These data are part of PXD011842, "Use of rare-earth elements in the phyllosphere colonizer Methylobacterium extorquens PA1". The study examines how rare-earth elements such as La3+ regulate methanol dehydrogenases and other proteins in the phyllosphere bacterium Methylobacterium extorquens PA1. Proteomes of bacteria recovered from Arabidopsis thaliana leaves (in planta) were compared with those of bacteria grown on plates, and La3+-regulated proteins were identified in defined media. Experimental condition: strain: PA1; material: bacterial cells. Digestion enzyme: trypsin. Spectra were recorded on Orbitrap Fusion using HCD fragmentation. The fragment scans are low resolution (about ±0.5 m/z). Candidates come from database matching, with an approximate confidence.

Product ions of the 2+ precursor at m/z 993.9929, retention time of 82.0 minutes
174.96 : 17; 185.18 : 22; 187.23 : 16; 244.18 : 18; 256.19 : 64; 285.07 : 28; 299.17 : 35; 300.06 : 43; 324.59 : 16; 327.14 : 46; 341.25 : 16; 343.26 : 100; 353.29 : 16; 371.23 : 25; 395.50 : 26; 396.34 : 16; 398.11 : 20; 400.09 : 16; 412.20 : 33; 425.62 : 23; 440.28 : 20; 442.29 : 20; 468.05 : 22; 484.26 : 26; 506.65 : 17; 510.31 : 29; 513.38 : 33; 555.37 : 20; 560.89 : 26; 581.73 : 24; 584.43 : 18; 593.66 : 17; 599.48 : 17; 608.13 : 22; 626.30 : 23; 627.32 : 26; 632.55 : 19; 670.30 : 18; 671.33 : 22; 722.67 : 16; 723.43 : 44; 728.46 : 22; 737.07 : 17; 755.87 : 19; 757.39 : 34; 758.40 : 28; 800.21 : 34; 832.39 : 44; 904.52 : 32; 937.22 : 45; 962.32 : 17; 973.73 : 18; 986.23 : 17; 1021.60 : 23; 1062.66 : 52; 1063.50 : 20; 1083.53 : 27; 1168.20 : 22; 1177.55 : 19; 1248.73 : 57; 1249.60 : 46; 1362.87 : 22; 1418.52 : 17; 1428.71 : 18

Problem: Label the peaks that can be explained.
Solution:
174.96,y1
343.26,y3
670.30,y6
757.39,y7
904.52,y8
1062.66,y10
1177.55,y11
1248.73,y12
185.18,b2
256.19,b3
327.14,b4
440.28,b5
555.37,b6
626.30,b7
1083.53,b12
299.17,a4
1063.50,y10 iso1
1249.60,y12 iso1

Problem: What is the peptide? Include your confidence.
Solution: LAAALDAIADGTFSPDDPAR (confident)

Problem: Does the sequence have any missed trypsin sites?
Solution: There are none.

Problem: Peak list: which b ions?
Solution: b2, b3, b4, b5, b6, b7 and b12.

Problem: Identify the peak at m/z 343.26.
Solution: You are looking at y3 at m/z 343.26, which corresponds to the last 3 residues (PAR), charge 1+.

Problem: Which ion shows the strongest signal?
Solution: At m/z 343.26 the ion is y3, which denotes the last 3 residues (PAR), charge 1+.